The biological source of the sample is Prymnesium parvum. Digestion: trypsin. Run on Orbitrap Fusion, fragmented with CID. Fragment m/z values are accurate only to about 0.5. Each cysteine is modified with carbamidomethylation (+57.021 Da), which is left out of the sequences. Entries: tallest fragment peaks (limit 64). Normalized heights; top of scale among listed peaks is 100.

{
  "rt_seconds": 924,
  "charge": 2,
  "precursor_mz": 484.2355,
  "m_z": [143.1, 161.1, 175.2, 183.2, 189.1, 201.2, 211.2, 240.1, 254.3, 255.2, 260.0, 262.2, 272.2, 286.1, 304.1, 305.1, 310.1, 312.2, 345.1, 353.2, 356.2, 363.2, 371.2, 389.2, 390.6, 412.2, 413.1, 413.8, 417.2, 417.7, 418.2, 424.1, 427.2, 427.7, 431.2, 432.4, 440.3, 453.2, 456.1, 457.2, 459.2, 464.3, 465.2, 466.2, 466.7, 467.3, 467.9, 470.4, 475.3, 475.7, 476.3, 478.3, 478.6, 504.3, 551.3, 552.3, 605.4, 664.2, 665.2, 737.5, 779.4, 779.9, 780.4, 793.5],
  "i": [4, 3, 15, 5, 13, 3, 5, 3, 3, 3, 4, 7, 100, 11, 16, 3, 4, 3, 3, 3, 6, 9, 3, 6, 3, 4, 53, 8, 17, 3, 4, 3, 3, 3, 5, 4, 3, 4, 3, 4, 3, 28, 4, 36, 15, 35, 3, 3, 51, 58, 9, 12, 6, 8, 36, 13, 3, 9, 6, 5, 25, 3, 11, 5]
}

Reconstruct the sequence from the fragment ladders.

The neutral mass is 966.456 Da for the 2+ precursor at m/z 484.2355.

In the y series, reading runs from the C-terminus and begins at water plus a proton (19.018):
y1 175.2: +156.2 = R
y2 262.2: +87.0 = S
y3 363.2: +101.0 = T
y4 464.3: +101.1 = T
y5 551.3: +87.0 = S
y6 664.2: +112.9 = L/I
y7 779.4: +115.2 = D
Between the last y ion and the whole peptide (MH+): 188.1 = possibly G + M, or S + T (order not shown)

Reading from the N-terminal end, the b series starts at a proton (1.007):
b2 189.1: +188.1 = possibly G + M, or S + T (order not shown)
b3 304.1: +115.0 = D
b4 417.2: +113.1 = L/I
b5 504.3: +87.1 = S
b6 605.4: +101.1 = T
b8 793.5: +188.1 = possibly G + M, or S + T (order not shown)
From the end of the b ladder to the whole peptide (MH+, less water): 156.0 = R

The steps fix [gap 188.1]DLSTTSR, where a mass stands for residues that they leave open. L stands for leucine or isoleucine, which have the same mass.

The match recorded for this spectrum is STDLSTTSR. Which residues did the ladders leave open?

- ST: calculated 188.080, observed 188.1
Whole peptide: calculated 966.462 Da, measured 966.456.

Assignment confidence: very strong
Identified fragments: 161.1 is a_2 | 175.2 is y_1 | 189.1 is b_2 | 262.2 is y_2 | 286.1 is b_3-18 | 304.1 is b_3 | 363.2 is y_3 | 389.2 is a_4 | 417.2 is b_4 | 464.3 is y_4 | 465.2 is y_4+i | 475.3 is prec-18(2+) | 504.3 is b_5 | 551.3 is y_5 | 552.3 is y_5+i | 605.4 is b_6 | 664.2 is y_6 | 779.4 is y_7 | 793.5 is b_8